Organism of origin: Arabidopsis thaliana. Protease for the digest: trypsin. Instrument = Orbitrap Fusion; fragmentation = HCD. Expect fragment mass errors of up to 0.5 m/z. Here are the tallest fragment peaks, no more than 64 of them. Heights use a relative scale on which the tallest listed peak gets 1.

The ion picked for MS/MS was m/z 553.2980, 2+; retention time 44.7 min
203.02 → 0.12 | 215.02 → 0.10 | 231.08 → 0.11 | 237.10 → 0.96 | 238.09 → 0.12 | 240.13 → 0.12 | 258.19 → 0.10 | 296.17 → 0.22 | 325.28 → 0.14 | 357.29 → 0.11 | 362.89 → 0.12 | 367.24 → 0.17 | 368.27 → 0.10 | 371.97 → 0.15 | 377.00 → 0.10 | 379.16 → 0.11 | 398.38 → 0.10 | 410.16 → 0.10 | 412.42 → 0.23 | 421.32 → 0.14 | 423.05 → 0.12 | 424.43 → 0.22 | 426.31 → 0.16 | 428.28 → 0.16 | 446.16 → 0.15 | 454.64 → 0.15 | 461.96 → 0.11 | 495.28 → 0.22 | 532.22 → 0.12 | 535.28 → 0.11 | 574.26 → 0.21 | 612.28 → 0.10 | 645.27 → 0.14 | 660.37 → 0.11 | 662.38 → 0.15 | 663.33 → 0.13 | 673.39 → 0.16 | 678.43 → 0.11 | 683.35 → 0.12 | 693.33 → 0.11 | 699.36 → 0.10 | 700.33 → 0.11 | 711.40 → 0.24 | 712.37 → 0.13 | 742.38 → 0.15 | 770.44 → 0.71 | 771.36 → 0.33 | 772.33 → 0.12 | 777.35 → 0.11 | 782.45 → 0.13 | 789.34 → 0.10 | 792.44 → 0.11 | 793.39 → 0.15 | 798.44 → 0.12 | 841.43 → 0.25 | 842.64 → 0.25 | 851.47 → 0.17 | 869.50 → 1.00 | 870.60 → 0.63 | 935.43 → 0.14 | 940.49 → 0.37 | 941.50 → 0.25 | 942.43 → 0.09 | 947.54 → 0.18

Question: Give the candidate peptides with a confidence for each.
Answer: ASGTEKPVVAF
Probability: 99%
Next best: n/a

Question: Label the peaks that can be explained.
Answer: 869.50 b9, 237.10 y2, 770.44 b8, 870.60 b9 isotope, 940.49 b10, 771.36 b8 isotope, 941.50 b10 isotope, 574.26 b6, 947.54 y9, 851.47 b9-18, 446.16 b5, 532.22 y5, 660.37 y6, 789.34 y7